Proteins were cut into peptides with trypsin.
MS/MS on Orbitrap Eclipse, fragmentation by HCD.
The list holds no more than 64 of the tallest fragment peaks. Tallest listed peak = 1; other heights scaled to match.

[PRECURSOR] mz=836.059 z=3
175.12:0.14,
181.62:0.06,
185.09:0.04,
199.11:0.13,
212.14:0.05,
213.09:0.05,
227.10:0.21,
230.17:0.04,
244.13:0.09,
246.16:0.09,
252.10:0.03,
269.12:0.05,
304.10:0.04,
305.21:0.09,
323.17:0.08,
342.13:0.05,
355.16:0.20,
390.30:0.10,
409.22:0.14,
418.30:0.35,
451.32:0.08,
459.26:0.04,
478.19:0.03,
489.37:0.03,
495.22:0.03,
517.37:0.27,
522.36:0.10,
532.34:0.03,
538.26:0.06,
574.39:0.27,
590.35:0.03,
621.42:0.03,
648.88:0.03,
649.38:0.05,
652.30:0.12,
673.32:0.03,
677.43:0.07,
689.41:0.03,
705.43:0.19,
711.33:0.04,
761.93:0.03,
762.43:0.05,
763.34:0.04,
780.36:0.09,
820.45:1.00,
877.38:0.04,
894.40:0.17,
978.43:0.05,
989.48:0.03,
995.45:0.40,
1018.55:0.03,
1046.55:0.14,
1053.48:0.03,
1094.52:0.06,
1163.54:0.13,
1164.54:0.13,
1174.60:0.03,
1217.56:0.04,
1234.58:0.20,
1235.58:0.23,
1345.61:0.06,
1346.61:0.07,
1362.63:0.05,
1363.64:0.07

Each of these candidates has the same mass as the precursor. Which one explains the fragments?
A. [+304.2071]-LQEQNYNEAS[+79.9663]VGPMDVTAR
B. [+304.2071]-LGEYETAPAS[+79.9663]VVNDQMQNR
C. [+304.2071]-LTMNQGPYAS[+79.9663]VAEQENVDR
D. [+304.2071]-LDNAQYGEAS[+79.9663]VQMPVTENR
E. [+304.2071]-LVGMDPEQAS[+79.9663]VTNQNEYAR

Selected: E, [+304.2071]-LVGMDPEQAS[+79.9663]VTNQNEYAR. Matching b and y ions: 3 for A, 2 for B, 3 for C, 2 for D and 16 for E.

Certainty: 0.99
Peak annotations: 175.12 = y1, 185.09 = int(DP-CO), 199.11 = int(PE-CO), 213.09 = int(DP), 227.10 = int(PE), 246.16 = y2, 304.10 = int(GMD), 305.21 = intact tag, 342.13 = int(DPE), 355.16 = int(PEQ), 390.30 = a1, 409.22 = y3, 418.30 = b1, 478.19 = int(NEYA), 489.37 = a2, 517.37 = b2, 538.26 = y4, 574.39 = b3, 652.30 = y5, 677.43 = a4, 705.43 = b4, 763.34 = y6-NH3, 780.36 = y6, 820.45 = b5, 877.38 = y7-NH3, 894.40 = y7, 978.43 = y8-NH3, 995.45 = y8, 1018.55 = a7, 1046.55 = b7, 1094.52 = y9, 1163.54 = y10-H3PO4, 1164.54 = y10-H3PO4 iso1, 1174.60 = b8, 1234.58 = y11-H3PO4, 1235.58 = y11-H3PO4 iso1, 1362.63 = y12-H3PO4, 1363.64 = y12-H3PO4 iso1